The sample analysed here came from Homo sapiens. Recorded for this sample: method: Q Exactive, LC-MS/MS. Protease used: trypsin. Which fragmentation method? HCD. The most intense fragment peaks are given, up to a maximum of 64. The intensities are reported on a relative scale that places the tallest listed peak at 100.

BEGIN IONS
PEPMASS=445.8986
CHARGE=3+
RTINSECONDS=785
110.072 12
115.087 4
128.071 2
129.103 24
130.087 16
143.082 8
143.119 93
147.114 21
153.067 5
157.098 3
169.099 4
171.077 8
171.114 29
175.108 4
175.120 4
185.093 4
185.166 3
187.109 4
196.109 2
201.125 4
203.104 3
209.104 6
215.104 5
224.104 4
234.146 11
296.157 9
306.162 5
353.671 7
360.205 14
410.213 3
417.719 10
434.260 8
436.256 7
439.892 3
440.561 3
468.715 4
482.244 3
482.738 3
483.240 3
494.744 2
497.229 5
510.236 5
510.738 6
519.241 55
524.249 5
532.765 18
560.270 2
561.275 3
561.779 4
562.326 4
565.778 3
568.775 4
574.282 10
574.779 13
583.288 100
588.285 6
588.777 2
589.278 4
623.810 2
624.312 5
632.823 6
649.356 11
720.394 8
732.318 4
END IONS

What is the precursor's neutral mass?
1334.674 Da, the result of (m/z minus 1.00728) times 3.

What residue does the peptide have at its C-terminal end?
Lysine, K.

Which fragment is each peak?
147.114 = y1 +K, 434.260 = y3 +MR, 360.205 = y5++ +RE, 417.719 = y6++ +D, 482.244 = y7++ +E, 532.765 = y8++ +T, 583.288 = y9++ +T, 632.823 = y10++ +V, 171.114 = b2 +AV, 129.103 = y1-H2O, 130.087 = y1-NH3, 524.249 = y8-NH3++, 574.282 = y9-H2O++, 574.779 = y9-NH3++, 624.312 = y10-NH3++, 143.119 = a2, 439.892 = precursor-H2O+++, 175.108 = int. TT-CO, 185.093 = int. TT-H2O, 201.125 = int. VT, 203.104 = int. TT

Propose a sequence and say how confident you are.
1. AVTTEDREMRK, probability 0.99

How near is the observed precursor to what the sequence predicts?
The error is +9.5 ppm, given a calculated m/z of 445.8944.

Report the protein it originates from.
Signal peptide peptidase-like 2A (SPPL2A, Q8TCT8), residues 200 to 210.

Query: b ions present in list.
b2.